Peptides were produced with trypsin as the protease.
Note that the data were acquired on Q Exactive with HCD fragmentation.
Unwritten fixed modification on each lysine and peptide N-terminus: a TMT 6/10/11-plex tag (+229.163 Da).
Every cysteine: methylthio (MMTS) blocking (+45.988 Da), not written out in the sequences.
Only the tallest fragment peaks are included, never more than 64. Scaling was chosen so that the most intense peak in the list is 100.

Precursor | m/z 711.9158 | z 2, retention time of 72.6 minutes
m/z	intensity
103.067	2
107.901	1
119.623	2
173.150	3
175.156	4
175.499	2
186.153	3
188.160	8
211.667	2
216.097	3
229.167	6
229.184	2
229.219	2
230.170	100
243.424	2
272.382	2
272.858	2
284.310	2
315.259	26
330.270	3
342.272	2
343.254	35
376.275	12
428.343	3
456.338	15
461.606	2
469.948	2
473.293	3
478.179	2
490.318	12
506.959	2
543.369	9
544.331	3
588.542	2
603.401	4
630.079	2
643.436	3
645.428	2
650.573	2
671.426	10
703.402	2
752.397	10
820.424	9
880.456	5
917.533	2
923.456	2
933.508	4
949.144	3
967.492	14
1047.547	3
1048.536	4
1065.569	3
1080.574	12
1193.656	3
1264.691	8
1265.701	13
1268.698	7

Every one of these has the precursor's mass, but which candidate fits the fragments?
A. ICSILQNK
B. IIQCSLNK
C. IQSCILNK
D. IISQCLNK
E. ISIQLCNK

Candidate D: IISQCLNK.

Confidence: 0.99
Peaks accounted for: intact tag = 230.170, b1 = 343.254, a1 = 315.259, b2 = 456.338, y6 = 967.492, y1 = 376.275, y2 = 490.318, y7 = 1080.574, b4 = 671.426, y4 = 752.397, b5 = 820.424, b3 = 543.369, y5 = 880.456, y3 = 603.401, b6 = 933.508, b7 = 1047.547, y2-NH3 = 473.293, internal SQ = 216.097, a2 = 428.343, a4 = 643.436, precursor-NH3²⁺ = 703.402, internal ISQC = 478.179